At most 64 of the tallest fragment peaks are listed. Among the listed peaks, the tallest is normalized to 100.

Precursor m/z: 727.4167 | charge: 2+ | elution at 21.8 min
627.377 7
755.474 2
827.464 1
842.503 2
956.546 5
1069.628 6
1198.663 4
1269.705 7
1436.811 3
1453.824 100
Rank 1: AIAELNSKPILER
Confidence in the match: 0.99
Mods: none; Calculated mass: 1452.8300 Da; Error: -7.7 ppm; Backbone bonds with an ion: 7 of 12; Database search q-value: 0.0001; Protein: RRM domain-containing protein (PDIGIT_LOCUS10049, A0A9W4UMH0); Neutral mass: 1452.819 Da
Peak annotations:
627.377 7 y5
755.474 2 y6
827.464 1 none
842.503 2 y7
956.546 5 y8
1069.628 6 y9
1198.663 4 y10
1269.705 7 y11
1436.811 3 none
1453.824 100 prec

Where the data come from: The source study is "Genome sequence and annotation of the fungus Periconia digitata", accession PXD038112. Species sampled: Periconia digitata. Recorded for this sample: strain: Y3 (CNCM I-4278); material: mycelium. The digesting enzyme was trypsin. Data acquired on timsTOF Pro.